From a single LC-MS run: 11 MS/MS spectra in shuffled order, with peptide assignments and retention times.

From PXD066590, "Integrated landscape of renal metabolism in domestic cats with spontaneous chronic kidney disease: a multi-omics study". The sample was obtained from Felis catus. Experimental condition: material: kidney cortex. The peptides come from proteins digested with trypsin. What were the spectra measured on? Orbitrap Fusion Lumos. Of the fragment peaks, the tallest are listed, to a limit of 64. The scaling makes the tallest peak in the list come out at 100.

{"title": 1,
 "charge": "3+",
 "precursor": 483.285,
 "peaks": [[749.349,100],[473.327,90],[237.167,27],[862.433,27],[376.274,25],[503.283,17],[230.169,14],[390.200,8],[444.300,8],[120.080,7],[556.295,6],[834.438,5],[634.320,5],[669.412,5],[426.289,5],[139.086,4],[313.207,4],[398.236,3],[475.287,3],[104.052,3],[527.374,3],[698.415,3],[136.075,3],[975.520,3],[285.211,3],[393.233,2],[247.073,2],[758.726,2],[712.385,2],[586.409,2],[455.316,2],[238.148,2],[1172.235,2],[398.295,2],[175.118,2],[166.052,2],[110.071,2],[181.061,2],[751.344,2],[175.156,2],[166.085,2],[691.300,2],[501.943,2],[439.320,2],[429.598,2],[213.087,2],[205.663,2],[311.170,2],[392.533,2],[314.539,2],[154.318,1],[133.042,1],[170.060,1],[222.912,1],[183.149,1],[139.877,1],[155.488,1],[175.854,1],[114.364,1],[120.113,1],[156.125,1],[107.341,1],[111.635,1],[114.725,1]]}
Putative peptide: [+229.1629]-C[+57.0215]IMDLLPK[+229.1629]
Estimated confidence: 99%
Also possible: none
Peak assignments: 104.052 is immonium M, 133.042 is immonium C(cam), 230.169 is whole tag, 237.167 is y2^2, 247.073 is internal MD, 376.274 is y1, 390.200 is b1, 455.316 is y2-H2O, 473.327 is y2, 475.287 is a2, 503.283 is b2, 586.409 is y3, 634.320 is b3, 749.349 is b4, 834.438 is a5, 862.433 is b5, 975.520 is b6
RT (min): 139.8

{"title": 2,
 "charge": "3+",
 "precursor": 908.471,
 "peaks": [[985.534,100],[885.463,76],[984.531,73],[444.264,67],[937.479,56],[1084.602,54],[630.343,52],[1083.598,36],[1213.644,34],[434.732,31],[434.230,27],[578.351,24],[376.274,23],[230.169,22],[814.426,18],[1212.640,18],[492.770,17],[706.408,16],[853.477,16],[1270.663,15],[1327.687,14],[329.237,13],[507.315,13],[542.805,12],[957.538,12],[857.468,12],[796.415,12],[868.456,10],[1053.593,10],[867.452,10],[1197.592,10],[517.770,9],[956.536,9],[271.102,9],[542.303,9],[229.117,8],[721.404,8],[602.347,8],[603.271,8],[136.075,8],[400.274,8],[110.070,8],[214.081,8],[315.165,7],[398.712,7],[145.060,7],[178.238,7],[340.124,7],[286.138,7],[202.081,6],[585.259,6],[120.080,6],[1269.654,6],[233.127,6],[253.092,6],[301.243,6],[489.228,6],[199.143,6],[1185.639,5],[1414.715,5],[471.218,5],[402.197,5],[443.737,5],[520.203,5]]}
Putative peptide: [+229.1629]-AVTGYTDPYSGDTISLFQAMK[+229.1629]
Estimated confidence: 98%
Also possible: none
Peak assignments: 120.080 is immonium F, 136.075 is immonium Y, 230.169 is whole tag, 376.274 is y1, 400.274 is b2, 507.315 is y2, 520.203 is internal PYSGD, 578.351 is y3, 706.408 is y4, 721.404 is b5, 853.477 is y5, 937.479 is b7, 1053.593 is y7, 1197.592 is b9
RT (min): 151.2

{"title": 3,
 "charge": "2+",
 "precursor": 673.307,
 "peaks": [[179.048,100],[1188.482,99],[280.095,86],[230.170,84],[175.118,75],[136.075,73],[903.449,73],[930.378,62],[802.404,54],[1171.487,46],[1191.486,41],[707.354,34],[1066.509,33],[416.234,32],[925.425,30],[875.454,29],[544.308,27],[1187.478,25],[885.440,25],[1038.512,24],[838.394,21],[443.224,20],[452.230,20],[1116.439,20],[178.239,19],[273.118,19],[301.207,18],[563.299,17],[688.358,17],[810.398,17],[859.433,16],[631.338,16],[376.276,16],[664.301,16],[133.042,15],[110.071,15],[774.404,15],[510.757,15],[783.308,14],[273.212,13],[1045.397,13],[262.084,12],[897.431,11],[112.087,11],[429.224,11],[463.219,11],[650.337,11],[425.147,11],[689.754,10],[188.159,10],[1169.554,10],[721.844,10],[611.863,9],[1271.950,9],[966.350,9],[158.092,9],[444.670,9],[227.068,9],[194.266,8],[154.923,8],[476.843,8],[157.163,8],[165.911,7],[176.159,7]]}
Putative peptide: [+229.1629]-ADFSGMSMDR
Estimated confidence: 99%
Also possible: none
Peak assignments: 112.087 is immonium R-NH3, 158.092 is y1-NH3, 175.118 is y1, 230.170 is whole tag, 273.118 is y2-NH3, 273.212 is a1, 301.207 is b1, 416.234 is b2, 563.299 is b3, 650.337 is b4, 664.301 is p-H2O^2, 707.354 is b5, 783.308 is y7, 810.398 is a6, 838.394 is b6, 897.431 is a7, 925.425 is b7, 930.378 is y8, 1045.397 is y9, 1171.487 is b9
RT (min): 67.7

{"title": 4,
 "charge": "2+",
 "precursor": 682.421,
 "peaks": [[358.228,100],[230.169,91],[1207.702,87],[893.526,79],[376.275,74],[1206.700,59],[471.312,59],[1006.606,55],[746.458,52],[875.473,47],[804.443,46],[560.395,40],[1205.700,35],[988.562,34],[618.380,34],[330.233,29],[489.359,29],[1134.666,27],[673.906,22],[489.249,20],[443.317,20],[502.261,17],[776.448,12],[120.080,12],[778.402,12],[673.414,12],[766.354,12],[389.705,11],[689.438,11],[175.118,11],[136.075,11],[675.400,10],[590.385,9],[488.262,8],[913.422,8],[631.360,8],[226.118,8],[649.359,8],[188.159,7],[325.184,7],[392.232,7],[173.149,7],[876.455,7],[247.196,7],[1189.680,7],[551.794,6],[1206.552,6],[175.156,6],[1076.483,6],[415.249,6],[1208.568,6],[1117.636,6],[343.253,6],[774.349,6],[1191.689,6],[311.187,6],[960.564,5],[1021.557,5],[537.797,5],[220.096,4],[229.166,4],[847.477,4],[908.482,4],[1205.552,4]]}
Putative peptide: [+229.1629]-QIFGEAIK[+229.1629]
Estimated confidence: 99%
Also possible: none
Peak assignments: 120.080 is immonium F, 230.169 is whole tag, 330.233 is a1, 358.228 is b1, 376.275 is y1, 443.317 is a2, 471.312 is b2, 489.359 is y2, 560.395 is y3, 590.385 is a3, 618.380 is b3, 673.414 is p-H2O^2, 673.906 is p-NH3^2, 675.400 is b4, 689.438 is y4, 746.458 is y5, 776.448 is a5, 804.443 is b5, 875.473 is b6, 893.526 is y6, 960.564 is a7, 988.562 is b7, 1006.606 is y7
RT (min): 99.9

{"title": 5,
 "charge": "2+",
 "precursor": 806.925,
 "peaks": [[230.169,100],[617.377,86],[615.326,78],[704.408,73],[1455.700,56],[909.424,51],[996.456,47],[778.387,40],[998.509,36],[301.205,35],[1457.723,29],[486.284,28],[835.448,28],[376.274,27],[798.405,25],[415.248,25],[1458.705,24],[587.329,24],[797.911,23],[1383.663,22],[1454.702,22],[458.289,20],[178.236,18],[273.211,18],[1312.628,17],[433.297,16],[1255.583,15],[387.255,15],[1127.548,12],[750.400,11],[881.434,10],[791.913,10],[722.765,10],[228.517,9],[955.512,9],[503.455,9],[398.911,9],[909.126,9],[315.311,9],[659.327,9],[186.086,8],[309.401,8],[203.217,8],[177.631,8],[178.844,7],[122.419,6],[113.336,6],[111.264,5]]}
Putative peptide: [+229.1629]-ANAEYMSPSGK[+229.1629]
Estimated confidence: 99%
Also possible: none
Peak assignments: 186.086 is internal NA, 230.169 is whole tag, 273.211 is a1, 301.205 is b1, 376.274 is y1, 387.255 is a2, 415.248 is b2, 433.297 is y2, 458.289 is a3, 486.284 is b3, 587.329 is a4, 615.326 is b4, 617.377 is y4, 704.408 is y5, 778.387 is b5, 797.911 is p-H2O^2, 798.405 is p-NH3^2, 835.448 is y6, 881.434 is a6, 909.424 is b6, 996.456 is b7, 998.509 is y7, 1127.548 is y8, 1312.628 is y10
RT (min): 39.6

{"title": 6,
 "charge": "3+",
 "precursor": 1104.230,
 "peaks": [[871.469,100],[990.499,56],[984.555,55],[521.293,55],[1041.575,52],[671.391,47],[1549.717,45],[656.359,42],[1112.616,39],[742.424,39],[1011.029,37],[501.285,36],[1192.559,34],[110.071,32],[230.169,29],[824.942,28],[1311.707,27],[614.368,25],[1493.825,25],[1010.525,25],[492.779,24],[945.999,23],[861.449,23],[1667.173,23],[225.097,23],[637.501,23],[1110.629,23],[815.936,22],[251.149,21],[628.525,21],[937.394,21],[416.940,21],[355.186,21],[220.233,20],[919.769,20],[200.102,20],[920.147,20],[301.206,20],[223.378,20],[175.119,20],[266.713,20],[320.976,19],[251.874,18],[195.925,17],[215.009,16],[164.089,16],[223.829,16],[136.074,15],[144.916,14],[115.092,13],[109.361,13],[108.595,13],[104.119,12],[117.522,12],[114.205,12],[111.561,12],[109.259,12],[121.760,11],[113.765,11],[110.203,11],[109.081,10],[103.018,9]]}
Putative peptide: [+229.1629]-AAELGAELGAQAISHLEEVSDEGIAAMATAR
Estimated confidence: 99%
Also possible: none
Peak assignments: 110.071 is immonium H, 175.119 is y1, 200.102 is internal AQ, 225.097 is internal SH, 230.169 is whole tag, 251.149 is internal HL, 301.206 is b1, 501.285 is b3, 614.368 is b4, 671.391 is b5, 742.424 is b6, 815.936 is b15-H2O^2, 824.942 is b15^2, 871.469 is b7, 945.999 is b17^2, 984.555 is b8, 990.499 is y10, 1010.525 is b18^2, 1011.029 is b18^2 isotope, 1041.575 is b9, 1112.616 is b10, 1192.559 is y12, 1311.707 is b12, 1549.717 is y15
RT (min): 160.4

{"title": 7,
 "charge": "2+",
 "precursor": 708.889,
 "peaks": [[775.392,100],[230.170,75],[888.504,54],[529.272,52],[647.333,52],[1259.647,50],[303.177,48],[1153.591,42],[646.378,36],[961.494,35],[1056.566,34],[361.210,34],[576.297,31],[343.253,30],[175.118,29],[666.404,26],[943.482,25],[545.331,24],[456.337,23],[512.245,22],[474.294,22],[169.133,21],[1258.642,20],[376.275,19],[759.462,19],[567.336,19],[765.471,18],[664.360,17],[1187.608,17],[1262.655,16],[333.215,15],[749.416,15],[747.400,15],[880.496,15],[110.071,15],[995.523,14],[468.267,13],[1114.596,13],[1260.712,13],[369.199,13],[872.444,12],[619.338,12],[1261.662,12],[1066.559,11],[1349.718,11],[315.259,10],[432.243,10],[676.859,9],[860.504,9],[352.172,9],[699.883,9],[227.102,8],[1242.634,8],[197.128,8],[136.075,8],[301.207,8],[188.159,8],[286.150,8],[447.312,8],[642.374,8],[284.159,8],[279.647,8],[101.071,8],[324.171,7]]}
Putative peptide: [+229.1629]-MLATLEPEQR
Estimated confidence: 99%
Also possible: none
Peak assignments: 101.071 is immonium Q, 175.118 is y1, 230.170 is whole tag, 286.150 is y2-NH3, 303.177 is y2, 333.215 is a1, 361.210 is b1, 474.294 is b2, 512.245 is y4-NH3, 529.272 is y4, 545.331 is b3, 646.378 is b4, 699.883 is p-H2O^2, 759.462 is b5, 860.504 is a6, 872.444 is y7, 888.504 is b6, 943.482 is y8, 1056.566 is y9, 1114.596 is b8
RT (min): 83.9

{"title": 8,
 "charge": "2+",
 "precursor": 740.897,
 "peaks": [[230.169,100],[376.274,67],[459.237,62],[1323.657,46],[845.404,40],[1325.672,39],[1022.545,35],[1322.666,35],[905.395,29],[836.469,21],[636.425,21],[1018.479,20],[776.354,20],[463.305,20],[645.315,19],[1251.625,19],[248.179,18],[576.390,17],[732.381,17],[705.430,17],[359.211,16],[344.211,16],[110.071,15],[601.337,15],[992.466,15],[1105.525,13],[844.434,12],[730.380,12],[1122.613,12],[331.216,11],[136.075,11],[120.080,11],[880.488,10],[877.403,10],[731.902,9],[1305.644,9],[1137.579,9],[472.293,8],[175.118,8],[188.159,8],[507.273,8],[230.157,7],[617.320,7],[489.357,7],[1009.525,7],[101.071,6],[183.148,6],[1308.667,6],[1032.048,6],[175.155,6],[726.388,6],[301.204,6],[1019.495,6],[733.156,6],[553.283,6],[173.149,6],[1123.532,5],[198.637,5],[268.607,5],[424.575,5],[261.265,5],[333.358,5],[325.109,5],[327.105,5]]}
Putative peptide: [+229.1629]-NDWMELSK[+229.1629]
Estimated confidence: 99%
Also possible: none
Peak assignments: 230.169 is whole tag, 344.211 is b1, 376.274 is y1, 459.237 is b2, 463.305 is y2, 576.390 is y3, 617.320 is a3, 645.315 is b3, 705.430 is y4, 732.381 is p-NH3^2, 776.354 is b4, 836.469 is y5, 877.403 is a5, 905.395 is b5, 1018.479 is b6, 1022.545 is y6, 1105.525 is b7, 1137.579 is y7
RT (min): 111.3

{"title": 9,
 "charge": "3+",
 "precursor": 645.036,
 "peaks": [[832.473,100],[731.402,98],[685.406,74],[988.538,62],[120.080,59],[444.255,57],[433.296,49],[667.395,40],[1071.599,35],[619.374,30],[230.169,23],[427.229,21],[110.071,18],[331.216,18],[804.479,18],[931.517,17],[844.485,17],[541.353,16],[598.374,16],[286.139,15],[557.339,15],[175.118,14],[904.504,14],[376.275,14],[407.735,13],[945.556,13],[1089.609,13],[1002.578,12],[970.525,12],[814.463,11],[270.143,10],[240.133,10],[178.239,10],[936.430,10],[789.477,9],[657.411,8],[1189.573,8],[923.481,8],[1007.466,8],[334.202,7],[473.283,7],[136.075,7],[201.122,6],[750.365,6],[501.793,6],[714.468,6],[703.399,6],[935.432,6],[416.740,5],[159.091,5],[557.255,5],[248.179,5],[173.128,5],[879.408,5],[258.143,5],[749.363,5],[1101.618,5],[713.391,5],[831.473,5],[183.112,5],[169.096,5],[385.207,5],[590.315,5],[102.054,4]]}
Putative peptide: [+229.1629]-TPIGSFLGSLSSLPATR
Estimated confidence: 99%
Also possible: none
Peak assignments: 120.080 is immonium F, 169.096 is internal PA, 173.128 is internal SL-CO, 175.118 is y1, 183.112 is internal SL-H2O, 201.122 is internal SL, 230.169 is whole tag, 240.133 is internal IGS-H2O, 258.143 is internal IGS, 270.143 is internal PAT, 331.216 is b1, 385.207 is internal SSLP, 427.229 is y4-NH3, 444.255 is y4, 541.353 is b3, 557.339 is y5, 598.374 is b4, 657.411 is a5, 667.395 is b5-H2O, 685.406 is b5, 713.391 is y7-H2O, 731.402 is y7, 804.479 is a6, 814.463 is b6-H2O, 832.473 is b6, 844.485 is y8, 931.517 is y9, 945.556 is b7, 970.525 is y10-H2O, 988.538 is y10, 1002.578 is b8, 1071.599 is b9-H2O, 1089.609 is b9, 1101.618 is y11
RT (min): 151.3

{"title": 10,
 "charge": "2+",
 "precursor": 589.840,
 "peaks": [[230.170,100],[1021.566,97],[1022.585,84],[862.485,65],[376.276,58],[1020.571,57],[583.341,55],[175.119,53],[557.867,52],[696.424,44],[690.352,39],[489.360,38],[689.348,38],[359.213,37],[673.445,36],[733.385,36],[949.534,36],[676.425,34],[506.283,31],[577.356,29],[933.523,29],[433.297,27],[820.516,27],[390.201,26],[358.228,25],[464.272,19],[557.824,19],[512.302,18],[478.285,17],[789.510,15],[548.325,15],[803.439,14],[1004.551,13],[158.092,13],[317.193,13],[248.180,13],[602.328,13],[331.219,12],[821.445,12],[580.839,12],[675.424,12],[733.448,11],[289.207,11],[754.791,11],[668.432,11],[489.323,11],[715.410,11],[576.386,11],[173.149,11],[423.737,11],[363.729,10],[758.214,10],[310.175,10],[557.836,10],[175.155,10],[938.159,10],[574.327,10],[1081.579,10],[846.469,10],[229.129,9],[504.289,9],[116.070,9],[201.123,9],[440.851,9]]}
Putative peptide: [+229.1629]-SFLVGEAAR
Estimated confidence: 99%
Also possible: none
Peak assignments: 158.092 is y1-NH3, 175.119 is y1, 229.129 is y2-NH3, 230.170 is whole tag, 289.207 is a1, 317.193 is y3, 464.272 is b2, 577.356 is b3, 580.839 is p-H2O^2, 602.328 is y6, 676.425 is b4, 715.410 is y7, 733.448 is b5, 862.485 is b6, 933.523 is b7, 1004.551 is b8
RT (min): 63.7

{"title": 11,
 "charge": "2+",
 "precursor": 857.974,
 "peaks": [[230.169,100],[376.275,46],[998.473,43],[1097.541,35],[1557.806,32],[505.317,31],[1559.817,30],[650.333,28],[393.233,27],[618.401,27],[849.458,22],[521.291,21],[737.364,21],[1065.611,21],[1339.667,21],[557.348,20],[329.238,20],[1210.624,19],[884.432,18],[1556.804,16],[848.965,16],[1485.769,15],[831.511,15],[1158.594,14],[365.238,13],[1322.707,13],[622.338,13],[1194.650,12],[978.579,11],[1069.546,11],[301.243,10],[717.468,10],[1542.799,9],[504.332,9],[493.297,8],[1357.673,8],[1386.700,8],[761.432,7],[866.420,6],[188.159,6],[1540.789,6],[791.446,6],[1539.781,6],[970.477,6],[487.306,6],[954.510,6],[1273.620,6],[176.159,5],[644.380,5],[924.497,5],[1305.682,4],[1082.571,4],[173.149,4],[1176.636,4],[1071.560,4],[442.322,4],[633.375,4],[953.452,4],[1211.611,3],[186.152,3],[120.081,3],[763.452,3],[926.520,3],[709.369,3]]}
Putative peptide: [+229.1629]-YQESFNVIEK[+229.1629]
Estimated confidence: 99%
Also possible: none
Peak assignments: 120.081 is immonium F, 230.169 is whole tag, 365.238 is a1, 376.275 is y1, 393.233 is b1, 487.306 is y2-H2O, 493.297 is a2, 505.317 is y2, 521.291 is b2, 618.401 is y3, 622.338 is a3, 650.333 is b3, 709.369 is a4, 717.468 is y4, 737.364 is b4, 831.511 is y5, 848.965 is p-H2O^2, 849.458 is p-NH3^2, 866.420 is b5-H2O, 884.432 is b5, 970.477 is a6, 978.579 is y6, 998.473 is b6, 1065.611 is y7, 1069.546 is a7, 1097.541 is b7, 1176.636 is y8-H2O, 1194.650 is y8, 1210.624 is b8, 1305.682 is y9-NH3, 1322.707 is y9, 1339.667 is b9
RT (min): 105.2